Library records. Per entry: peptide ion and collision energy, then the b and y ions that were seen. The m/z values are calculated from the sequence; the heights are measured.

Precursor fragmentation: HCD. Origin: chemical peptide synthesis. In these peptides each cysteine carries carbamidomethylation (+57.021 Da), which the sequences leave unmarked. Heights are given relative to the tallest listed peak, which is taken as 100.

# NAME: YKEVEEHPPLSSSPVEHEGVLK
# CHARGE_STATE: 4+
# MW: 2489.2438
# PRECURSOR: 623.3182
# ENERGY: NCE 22
          m/z    Intensität     Zuordnung
      147.113          11.1           y_1
      228.134          13.0       y_6(3+)
      260.197           6.3           y_2
      292.166          27.2           b_2
      341.698           7.9       y_6(2+)
      421.208           8.5           b_3
      458.214           9.8       b_7(2+)
      504.280          12.4       y_9(2+)
      506.740           6.7       b_8(2+)
      520.277           7.2           b_4
      525.951         100.0      y_15(3+)
      591.312           7.0      y_11(2+)
      614.651          12.7      y_17(3+)
      649.315          12.5      b_17(3+)
      649.319          12.5           b_5
      657.665           9.3      y_18(3+)
      690.688          20.7      y_19(3+)
      733.702          91.7      y_20(3+)
      739.896          11.6      y_14(2+)
      742.357          13.9      b_13(2+)
      744.359          12.7      b_20(3+)
      788.422          17.5      y_15(2+)
      915.421          22.5           b_7

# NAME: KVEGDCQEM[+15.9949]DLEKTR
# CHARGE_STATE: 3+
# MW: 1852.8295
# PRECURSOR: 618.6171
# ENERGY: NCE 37
          m/z    Intensität     Zuordnung
      175.119          39.7           y_1
      202.634           3.7       y_3(2+)
      228.171          15.9           b_2
      276.167          43.0           y_2
      323.698          13.5       y_5(2+)
      345.150           6.5       b_6(2+)
      357.213          22.8           b_3
      381.211           7.1       y_6(2+)
      404.262          81.7           y_3
      414.235           3.3           b_4
      454.729           9.7       y_7(2+)
      473.700           2.6       b_8(2+)
      519.250           4.5       y_8(2+)
      529.262          38.1           b_5
      533.304         100.0           y_4
      646.388          82.4           y_5
      663.295          19.1      y_10(2+)
      689.292          26.1           b_6
      720.808           6.2      y_11(2+)
      749.319          13.1      y_12(2+)
      761.415          91.6           y_6
      813.840          17.3      y_13(2+)
      817.351          20.8           b_7
      863.375           6.4      y_14(2+)
      908.451          25.8           y_7
      946.393          17.8           b_8
     1037.493          22.1           y_8
     1165.552           4.1           y_9
     1208.456           5.4          b_10

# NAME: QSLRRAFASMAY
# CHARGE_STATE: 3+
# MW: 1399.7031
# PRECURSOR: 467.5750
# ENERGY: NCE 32
          m/z    Intensität     Zuordnung
      182.081         100.0           y_1
      216.098           0.7           b_2
      253.118          14.7           y_2
      321.196           2.2       b_5(2+)
      356.714           1.0       b_6(2+)
      430.248           1.6       b_7(2+)
      465.767           6.5       b_8(2+)
      485.283           1.1           b_4
      509.283          71.3       b_9(2+)
      542.228           0.6           y_5
      574.803          83.6      b_10(2+)
      610.322          49.8      b_11(2+)
      641.384           0.7           b_5
     1017.559           1.3           b_9
     1148.599           1.0          b_10

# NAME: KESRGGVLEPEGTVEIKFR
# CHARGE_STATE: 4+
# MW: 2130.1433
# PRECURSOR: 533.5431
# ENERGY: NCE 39
          m/z    Intensität     Zuordnung
      175.119          43.9           y_1
      225.645           3.0       y_3(2+)
      258.145           2.8           b_2
      279.653           1.7       b_5(2+)
      282.187           9.7       y_4(2+)
      308.164           3.1       b_6(2+)
      322.187          39.5           y_2
      346.708           4.1       y_5(2+)
      357.698          14.7       b_7(2+)
      360.201           1.0       y_9(3+)
      392.552          12.1      y_10(3+)
      396.242          10.0       y_6(2+)
      414.240          23.5       b_8(2+)
      446.766           4.6       y_7(2+)
      450.282          69.4           y_3
      475.277          14.1       y_8(2+)
      478.762          49.1       b_9(2+)
      501.278           3.6           b_4
      527.288          12.2      b_10(2+)
      539.798           7.1       y_9(2+)
      558.299           7.7           b_5
      563.366          70.5           y_4
      588.325          25.2      y_10(2+)
      591.809           9.8      b_11(2+)
      615.321           5.9           b_6
      620.320           9.8      b_12(2+)
      652.846           2.6      y_11(2+)
      670.844           9.3      b_13(2+)
      692.409         100.0           y_5
      714.389          19.8           b_7
      720.378           1.6      b_14(2+)
      791.477          35.4           y_6
      827.473          14.8           b_8
      892.525           8.6           y_7
      949.547          32.7           y_8
      956.516          35.6           b_9
     1078.589          15.1           y_9
     1175.642           5.0          y_10
     1182.611           1.5          b_11

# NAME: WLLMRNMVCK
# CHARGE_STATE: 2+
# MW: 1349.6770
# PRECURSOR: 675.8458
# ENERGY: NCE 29
          m/z    Intensität     Zuordnung
      147.113          61.8           y_1
      300.171          39.0           b_2
      307.143         100.0           y_2
      406.212          11.2           y_3
      526.264          13.9       y_8(2+)
      582.806          19.7       y_9(2+)
      938.437          16.5           y_7
      945.480          37.5           b_7
     1044.548          68.1           b_8
     1051.521          73.3           y_8
     1164.605          19.3           y_9
     1204.579          12.7           b_9

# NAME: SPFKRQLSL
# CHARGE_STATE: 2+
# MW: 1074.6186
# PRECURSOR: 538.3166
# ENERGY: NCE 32
          m/z    Intensität     Zuordnung
      132.102           9.4           y_1
      185.092          36.0           b_2
      219.134          24.2           y_2
      308.682           1.1       b_5(2+)
      332.160           9.2           b_3
      372.711           8.6       b_6(2+)
      429.253          57.0       b_7(2+)
      446.274          22.9       y_7(2+)
      460.255           2.6           b_4
      472.769          35.0       b_8(2+)
      494.801         100.0       y_8(2+)
      616.378          40.0           y_5
      744.473          57.2           y_6
      857.499          15.6           b_7
      891.541          80.1           y_7
      944.531           3.6           b_8
      988.594           5.9           y_8